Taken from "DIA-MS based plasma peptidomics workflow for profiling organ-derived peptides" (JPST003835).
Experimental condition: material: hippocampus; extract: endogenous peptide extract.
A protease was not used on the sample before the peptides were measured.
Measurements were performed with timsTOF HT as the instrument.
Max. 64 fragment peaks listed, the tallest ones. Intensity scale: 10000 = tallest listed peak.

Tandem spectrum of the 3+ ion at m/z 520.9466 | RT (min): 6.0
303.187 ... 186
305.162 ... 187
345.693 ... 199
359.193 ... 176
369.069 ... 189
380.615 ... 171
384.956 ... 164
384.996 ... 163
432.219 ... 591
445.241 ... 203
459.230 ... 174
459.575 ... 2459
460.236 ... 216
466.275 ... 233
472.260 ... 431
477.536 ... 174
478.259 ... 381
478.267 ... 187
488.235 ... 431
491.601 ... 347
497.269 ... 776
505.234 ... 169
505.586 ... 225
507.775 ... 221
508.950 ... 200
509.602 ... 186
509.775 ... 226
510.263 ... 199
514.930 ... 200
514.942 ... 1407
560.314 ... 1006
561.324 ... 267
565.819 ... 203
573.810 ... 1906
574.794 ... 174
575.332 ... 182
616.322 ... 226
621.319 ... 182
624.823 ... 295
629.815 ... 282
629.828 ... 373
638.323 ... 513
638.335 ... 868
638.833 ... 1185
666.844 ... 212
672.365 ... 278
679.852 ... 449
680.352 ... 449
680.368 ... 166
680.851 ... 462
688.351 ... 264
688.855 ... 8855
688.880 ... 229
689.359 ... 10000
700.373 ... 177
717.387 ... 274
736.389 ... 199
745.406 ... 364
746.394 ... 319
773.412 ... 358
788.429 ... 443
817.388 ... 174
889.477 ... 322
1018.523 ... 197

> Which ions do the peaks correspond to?
432.219	y3
560.314	y4
689.359	y5
788.429	y6
889.477	y7
445.241	y7^2
1018.523	y8
573.810	y9^2
638.335	y10^2
688.855	y11^2
459.575	y11^3
745.406	y12^2
497.269	y12^3
672.365	b6
773.412	b7
629.828	b11^2
629.815	y10-NH3^2
679.852	y11-H2O^2
680.352	y11-NH3^2
736.389	y12-H2O^2
621.319	b11-NH3^2
514.942	p-H2O^3
359.193	int(TEK)
488.235	int(TEKE)
638.833	y10^2 isotope
680.851	y11-NH3^2 isotope

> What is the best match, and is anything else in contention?
AITEKETVEKERQ (near certain)